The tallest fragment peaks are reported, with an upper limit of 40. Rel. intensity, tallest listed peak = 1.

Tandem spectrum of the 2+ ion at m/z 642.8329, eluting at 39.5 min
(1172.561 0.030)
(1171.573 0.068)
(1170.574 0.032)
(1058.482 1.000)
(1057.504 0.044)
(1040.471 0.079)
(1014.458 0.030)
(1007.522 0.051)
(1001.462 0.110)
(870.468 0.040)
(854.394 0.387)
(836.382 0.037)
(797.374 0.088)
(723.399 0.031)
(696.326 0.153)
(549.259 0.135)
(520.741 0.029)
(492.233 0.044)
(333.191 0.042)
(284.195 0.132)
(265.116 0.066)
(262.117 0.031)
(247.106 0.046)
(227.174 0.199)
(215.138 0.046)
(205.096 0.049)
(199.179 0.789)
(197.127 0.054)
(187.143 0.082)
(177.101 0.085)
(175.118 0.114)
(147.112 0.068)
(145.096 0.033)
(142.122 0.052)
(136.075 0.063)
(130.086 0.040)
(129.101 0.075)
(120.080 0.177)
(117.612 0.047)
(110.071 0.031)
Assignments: 175.12 y1 | 492.23 y4 | 549.26 y5 | 696.33 y6 | 797.37 y7 | 854.39 y8 | 1001.46 y9 | 1058.48 y10 | 1171.57 y11 | 227.17 b2 | 284.20 b3 | 836.38 y8-H2O | 1040.47 y10-H2O | 520.74 y10-H2O 2+ | 199.18 a2 | 177.10 internal-GF-CO | 205.10 internal-GF | 262.12 internal-GFG | 120.08 imm F
Likeliest peptide: LIGFGTFGTSER
Conf.: very high
Mods: none
Elemental formula: C58H89N15O18
Bond coverage: 9 of 11
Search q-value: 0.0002

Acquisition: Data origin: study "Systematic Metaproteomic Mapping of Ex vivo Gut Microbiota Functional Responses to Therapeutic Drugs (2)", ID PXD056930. Sample details: organism: human gut metagenome; material: feces (ex vivo cultured gut microbiota). The protease here was trypsin. Tandem mass spectra were obtained on Orbitrap Exploris 480 by means of HCD fragmentation.